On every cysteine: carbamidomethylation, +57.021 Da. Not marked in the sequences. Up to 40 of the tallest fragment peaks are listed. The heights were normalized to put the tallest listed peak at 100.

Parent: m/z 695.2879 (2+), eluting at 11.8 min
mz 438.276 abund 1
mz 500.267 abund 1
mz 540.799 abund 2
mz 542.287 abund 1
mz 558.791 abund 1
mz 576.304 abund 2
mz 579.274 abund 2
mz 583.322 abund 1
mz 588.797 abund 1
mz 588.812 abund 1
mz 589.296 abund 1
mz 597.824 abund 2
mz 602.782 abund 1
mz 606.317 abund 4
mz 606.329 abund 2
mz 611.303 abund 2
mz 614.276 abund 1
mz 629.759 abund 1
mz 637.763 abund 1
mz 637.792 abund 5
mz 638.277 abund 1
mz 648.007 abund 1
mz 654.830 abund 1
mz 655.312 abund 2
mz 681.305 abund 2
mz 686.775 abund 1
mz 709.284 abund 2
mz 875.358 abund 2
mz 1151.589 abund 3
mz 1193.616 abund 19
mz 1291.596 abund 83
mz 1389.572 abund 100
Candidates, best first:
1) DNRRS(ph)PS(ph)LER - high
Modifications: phosphorylation on S5 and phosphorylation on S7
Precursor error: +1.0 ppm
Share of listed intensity explained: 46%
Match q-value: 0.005
Source protein: Ribonuclease 3 (DROSHA, Q9NRR4)
Location: 296-305
Neutral mass: 1388.561 Da
Explained peaks:
precursor	1389.572
y5	681.305
b5-H3PO4	611.303
b7-H3PO4	875.358
b5	709.284
y5-H3PO4	583.322
y9 2+	637.763
b4	542.287
precursor-NH3 2+	686.775
y9-H3PO4 2+ 13C	589.296
y9-H3PO4 2+	588.797

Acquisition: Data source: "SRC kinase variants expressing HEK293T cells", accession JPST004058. The specimen is from Homo sapiens. Experimental condition: strain: HEK293T; material: cell lysate; extract: TiO2 phosphopeptide enrichment; genotype: GFP only (control). enzyme=trypsin.